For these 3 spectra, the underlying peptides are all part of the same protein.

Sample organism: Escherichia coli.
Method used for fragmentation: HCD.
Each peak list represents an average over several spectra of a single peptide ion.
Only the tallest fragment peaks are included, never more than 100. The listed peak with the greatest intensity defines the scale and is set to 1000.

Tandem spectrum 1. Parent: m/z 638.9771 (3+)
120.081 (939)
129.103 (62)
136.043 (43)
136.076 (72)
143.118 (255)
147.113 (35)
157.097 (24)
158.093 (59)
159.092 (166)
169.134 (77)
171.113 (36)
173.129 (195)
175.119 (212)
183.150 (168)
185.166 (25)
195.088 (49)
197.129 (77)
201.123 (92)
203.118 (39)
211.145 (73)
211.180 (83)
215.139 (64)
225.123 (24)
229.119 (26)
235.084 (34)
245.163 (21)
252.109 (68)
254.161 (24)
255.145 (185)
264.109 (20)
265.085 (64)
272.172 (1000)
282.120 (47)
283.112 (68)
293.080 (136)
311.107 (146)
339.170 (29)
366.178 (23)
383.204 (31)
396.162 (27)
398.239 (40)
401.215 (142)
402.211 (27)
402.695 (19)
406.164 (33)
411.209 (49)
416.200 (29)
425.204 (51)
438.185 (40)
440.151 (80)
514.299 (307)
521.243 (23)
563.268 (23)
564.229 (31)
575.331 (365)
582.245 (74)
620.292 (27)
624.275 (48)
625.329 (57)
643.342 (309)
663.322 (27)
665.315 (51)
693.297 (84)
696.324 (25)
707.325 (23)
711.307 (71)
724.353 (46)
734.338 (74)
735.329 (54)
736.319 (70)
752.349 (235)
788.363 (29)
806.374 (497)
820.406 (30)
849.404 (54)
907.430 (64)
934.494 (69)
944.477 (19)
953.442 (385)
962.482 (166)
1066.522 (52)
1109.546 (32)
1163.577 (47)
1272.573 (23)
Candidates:
1) GIWNHGSPLFM(diox)EIEPR (prob. 0.99)
Assignments:
272.172 → y2
120.081 → imm(F)
806.374 → y6
953.442 → y7
643.342 → y5
514.299 → y4
143.118 → a2
752.349 → b7
175.119 → y1
255.145 → y2-NH3
183.150 → int. PL-CO
962.482 → b9
159.092 → imm(W)
311.107 → int. FM(diox)
401.215 → y3
293.080 → int. M(diox)E
440.151 → int. FM(diox)E
734.338 → b7-H2O
211.145 → int. PL
934.494 → a9
252.109 → int. NH
283.112 → int. FM(diox)-CO
265.085 → int. M(diox)E-CO
158.093 → y1-NH3
625.329 → y5-H2O
849.404 → b8
735.329 → b7-NH3
1066.522 → y8
665.315 → b6
425.204 → b8++
195.088 → int. HG
282.120 → int. HGS
1163.577 → y9
724.353 → a7
438.185 → int. WNH
171.113 → b2
406.164 → int. M(diox)EI
1109.546 → b10
383.204 → y3-H2O
788.363 → y6-H2O
416.200 → b8-H2O++
396.162 → int. NHGS
402.211 → y3 M+1
254.161 → y2-H2O
521.243 → int. PLFM(diox)
264.109 → int. HGS-H2O
944.477 → b9-H2O

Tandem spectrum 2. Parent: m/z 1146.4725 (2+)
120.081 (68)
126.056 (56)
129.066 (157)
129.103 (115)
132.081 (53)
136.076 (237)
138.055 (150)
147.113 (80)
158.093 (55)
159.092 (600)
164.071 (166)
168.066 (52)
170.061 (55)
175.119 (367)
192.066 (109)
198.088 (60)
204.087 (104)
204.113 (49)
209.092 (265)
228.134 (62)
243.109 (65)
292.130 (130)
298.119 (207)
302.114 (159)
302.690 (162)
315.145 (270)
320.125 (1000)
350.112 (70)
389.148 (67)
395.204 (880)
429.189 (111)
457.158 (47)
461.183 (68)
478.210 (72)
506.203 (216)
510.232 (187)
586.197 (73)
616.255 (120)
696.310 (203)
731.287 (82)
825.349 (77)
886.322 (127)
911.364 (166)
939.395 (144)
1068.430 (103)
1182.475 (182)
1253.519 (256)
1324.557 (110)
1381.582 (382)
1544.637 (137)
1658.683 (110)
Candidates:
1) (fo)-YQWQNYGAANENEWDGYR (prob. 0.99)
Assignments:
320.125 → b2
395.204 → y3
159.092 → imm(W)
1381.582 → y12
175.119 → y1
315.145 → int. QW
1253.519 → y10
136.076 → imm(Y)
506.203 → b3
696.310 → y5
510.232 → y4
1182.475 → y9
164.071 → a1
911.364 → b6
302.114 → b2-H2O
129.066 → int. GA
939.395 → y7
1544.637 → y13
292.130 → a2
616.255 → b4-H2O
429.189 → int. WQN
1324.557 → y11
1658.683 → y14
192.066 → b1
1068.430 → y8
731.287 → b5-NH3
825.349 → y6
478.210 → a3
243.109 → int. QN
158.093 → y1-NH3

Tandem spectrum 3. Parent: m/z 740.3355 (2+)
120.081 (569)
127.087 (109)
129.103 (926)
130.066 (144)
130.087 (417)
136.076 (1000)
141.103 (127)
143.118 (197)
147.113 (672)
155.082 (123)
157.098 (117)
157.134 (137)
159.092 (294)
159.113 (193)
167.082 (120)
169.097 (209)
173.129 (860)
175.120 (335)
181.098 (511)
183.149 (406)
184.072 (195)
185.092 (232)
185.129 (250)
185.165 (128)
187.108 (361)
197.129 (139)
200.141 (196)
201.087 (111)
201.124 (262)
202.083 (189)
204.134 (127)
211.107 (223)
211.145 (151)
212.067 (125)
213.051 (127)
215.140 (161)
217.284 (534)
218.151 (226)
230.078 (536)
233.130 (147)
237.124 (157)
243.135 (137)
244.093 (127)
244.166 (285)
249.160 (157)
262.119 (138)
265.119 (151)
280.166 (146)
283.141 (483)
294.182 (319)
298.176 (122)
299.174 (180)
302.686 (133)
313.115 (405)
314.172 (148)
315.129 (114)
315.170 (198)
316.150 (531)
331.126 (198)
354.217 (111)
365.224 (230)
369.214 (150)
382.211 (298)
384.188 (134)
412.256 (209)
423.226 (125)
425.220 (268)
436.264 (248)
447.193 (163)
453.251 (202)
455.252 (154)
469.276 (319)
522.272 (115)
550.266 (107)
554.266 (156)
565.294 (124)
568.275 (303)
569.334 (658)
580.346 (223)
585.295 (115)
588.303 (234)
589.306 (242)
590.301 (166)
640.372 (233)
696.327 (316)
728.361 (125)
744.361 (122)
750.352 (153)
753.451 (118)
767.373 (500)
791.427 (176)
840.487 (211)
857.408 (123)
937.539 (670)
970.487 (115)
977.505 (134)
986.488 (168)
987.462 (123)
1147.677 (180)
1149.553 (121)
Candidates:
1) NDTYL(ox)EYEAFAK (prob. 0.99)
Assignments:
136.076 → imm(Y)
129.103 → y1-H2O
147.113 → y1
120.081 → imm(F)
230.078 → b2
130.087 → y1-NH3
313.115 → b3-H2O
201.124 → y2-NH3
365.224 → y3
218.151 → y2
331.126 → b3
200.141 → y2-H2O
202.083 → a2
986.488 → y8
213.051 → b2-NH3
212.067 → b2-H2O
728.361 → y6
565.294 → y5
857.408 → y7
1149.553 → y9

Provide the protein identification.
Nucleoside-specific channel-forming protein Tsx (tsx, P0A927).

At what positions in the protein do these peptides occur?
NDTYLEYEAFAK (55-66), GIWNHGSPLFMEIEPR (90-105), YQWQNYGAANENEWDGYR (169-186).

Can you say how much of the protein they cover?
46 of 294 residues; coverage 16%.